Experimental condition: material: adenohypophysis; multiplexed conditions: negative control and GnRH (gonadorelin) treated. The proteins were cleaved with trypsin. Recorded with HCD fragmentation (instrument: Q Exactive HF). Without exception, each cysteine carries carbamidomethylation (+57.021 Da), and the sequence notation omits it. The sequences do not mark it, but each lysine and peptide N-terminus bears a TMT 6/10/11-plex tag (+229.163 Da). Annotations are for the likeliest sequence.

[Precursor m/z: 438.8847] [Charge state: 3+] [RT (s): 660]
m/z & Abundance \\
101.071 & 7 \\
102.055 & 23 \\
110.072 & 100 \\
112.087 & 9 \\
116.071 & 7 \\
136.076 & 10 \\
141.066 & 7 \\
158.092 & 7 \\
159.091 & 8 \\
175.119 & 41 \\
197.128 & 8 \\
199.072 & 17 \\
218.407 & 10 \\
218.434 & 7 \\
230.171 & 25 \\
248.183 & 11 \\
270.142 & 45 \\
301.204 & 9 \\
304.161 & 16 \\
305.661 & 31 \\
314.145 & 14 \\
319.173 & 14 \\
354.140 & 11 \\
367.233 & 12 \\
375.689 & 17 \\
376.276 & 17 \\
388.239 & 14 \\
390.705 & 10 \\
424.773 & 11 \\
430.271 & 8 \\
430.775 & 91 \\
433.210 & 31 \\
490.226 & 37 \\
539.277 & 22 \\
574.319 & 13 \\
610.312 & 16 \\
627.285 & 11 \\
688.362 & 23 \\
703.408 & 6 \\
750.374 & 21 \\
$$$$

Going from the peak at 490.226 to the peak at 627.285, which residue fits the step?
A gap of 137.059 fits histidine (H), residue mass 137.059.

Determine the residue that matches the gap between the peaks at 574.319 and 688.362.
gap=114.043; residue=asparagine (N); residue mass=114.043

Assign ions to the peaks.
immonium E 102.06
immonium H 110.07
immonium R-NH3 112.09
y1-NH3 158.09
immonium W 159.09
y1 175.12
whole tag 230.17
b1 301.20
y2 304.16
y5(2+) 314.15
b2 388.24
y4 490.23
b3 574.32
y5 627.29
b4 688.36

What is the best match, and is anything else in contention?
ASWNHGEER, probability 0.99

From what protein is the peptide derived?
YLP motif-containing protein 1 (Ylpm1, A0A0G2JYQ3), residues 1174 to 1182.

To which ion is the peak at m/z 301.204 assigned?
Identity of m/z 301.204: b1 - the first residue (A), charge 1+.

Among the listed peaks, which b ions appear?
b1, b2, b3 and b4.

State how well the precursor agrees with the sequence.
We calculate m/z 438.8845, so the error is +0.5 ppm.